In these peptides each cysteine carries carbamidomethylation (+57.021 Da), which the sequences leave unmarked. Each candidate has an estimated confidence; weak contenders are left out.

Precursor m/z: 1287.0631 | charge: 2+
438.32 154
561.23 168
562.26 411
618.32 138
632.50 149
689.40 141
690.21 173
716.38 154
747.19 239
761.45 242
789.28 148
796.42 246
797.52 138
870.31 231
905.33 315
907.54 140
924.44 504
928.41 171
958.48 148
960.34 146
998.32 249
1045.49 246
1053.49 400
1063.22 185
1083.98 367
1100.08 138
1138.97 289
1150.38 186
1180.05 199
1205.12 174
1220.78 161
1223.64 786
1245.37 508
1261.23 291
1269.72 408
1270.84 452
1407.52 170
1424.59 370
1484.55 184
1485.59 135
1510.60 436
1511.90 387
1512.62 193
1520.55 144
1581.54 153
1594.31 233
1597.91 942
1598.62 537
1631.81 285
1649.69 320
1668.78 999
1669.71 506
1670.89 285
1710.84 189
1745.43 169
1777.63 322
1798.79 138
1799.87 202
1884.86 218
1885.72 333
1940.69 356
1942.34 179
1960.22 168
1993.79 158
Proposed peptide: SQSEEQSEASSEQLEQYAQSAEK
Confidence: confident, 99%
Alternatives: none in contention
Intensity explained: 42%; Backbone bonds with an ion: 12 of 22; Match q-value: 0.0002; Precursor neutral mass: 2572.112 Da; Order taken from the database: S1-E5, S7-E8, E12-Q13, Q19-K23
Peak labels: b5 561.23 | y5 562.26 | b6 689.40 | y7 796.42 | y7 13C 797.52 | b8 905.33 | y8 924.44 | b9-H2O 958.48 | b10-H2O 1045.49 | y9 1053.49 | b11 1150.38 | b13 1407.52 | y13 1510.60 | b14 1520.55 | y14 1597.91 | b15 1649.69 | y15 1668.78 | y15 13C 1669.71 | b16 1777.63 | y17 1884.86 | b17 1940.69 | b18-H2O 1993.79

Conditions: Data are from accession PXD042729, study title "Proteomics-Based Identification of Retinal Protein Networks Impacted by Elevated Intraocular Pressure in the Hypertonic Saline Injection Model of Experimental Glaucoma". The material is from Rattus norvegicus. Recorded for this sample: strain: Brown Norway; material: retina; health: ocular hypertension; treatment: hypertonic saline episcleral vein injection; time: 3 weeks after ocular hypertension. Digestion enzyme: trypsin. What were the spectra measured on? LTQ Orbitrap Velos. Fragment masses are of low resolution, good to about 0.5 m/z.